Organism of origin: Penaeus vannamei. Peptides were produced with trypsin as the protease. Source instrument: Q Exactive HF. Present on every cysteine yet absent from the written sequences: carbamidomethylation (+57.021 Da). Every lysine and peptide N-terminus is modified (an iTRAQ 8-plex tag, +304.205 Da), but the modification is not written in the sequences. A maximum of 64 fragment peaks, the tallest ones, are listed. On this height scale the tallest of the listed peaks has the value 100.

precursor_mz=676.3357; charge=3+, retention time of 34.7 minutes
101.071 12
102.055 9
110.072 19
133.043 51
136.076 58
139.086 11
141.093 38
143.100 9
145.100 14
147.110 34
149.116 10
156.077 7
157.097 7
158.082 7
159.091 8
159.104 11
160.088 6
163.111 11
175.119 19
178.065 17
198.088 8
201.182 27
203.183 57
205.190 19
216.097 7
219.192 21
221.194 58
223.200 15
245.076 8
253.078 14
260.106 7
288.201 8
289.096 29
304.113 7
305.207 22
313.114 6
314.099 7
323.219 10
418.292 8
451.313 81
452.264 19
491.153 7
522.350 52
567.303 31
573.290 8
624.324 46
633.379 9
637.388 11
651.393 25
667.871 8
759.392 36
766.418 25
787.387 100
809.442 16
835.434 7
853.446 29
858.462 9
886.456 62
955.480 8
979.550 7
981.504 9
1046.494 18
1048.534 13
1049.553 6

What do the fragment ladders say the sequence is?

The uncharged mass of the precursor at m/z 676.3357 (3+) is 2025.985 Da.

y series (read from the C-terminus; start 19.018, water plus a proton):
y1 451.313: +432.295 = K(+304.21)
y2 522.350: +71.037 = A
y3 651.393: +129.043 = E
y4 766.418: +115.025 = D
y5 853.446: +87.028 = S
y6 981.504: +128.058 = Q
The last y ion falls 1045.49 short of MH+, which corresponds to an unassigned stretch

The b-ion series, read from the N-terminus, with a start of 1.007 (one proton):
b2 567.303: +566.296 = a gap consistent with D + F, or M + M, after taking off the terminal +304.21
b3 624.324: +57.021 = G
b4 787.387: +163.063 = Y
b5 886.456: +99.069 = V

Given the precursor mass, the b ion at 886.456 and the y ion at 981.504 break bonds that are 160.04 apart: C(+57.02)

Combined: <566.296>GYVCQSDEAK. These steps give only the mass of each gap.

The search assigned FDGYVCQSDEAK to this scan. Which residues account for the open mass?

[iTRAQ8plex]-FD accounts for the 566.296 gap (calc. 566.301).
Its calculated mass is 2025.993 Da, and the precursor gives 2025.985.

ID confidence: 99%
Fragment annotation: 101.071 -> Imm-Q, 102.055 -> Imm-E, 133.043 -> Imm-C(cam), 136.076 -> Imm-Y, 198.088 -> internal QS-H2O, 216.097 -> internal QS, 245.076 -> internal DE, 260.106 -> internal VC, 289.096 -> internal CQ, 451.313 -> y1, 491.153 -> internal CQSD, 522.350 -> y2, 567.303 -> b2, 624.324 -> b3, 633.379 -> y3-H2O, 651.393 -> y3, 759.392 -> a4, 766.418 -> y4, 787.387 -> b4, 835.434 -> y5-H2O, 853.446 -> y5, 858.462 -> a5, 886.456 -> b5, 981.504 -> y6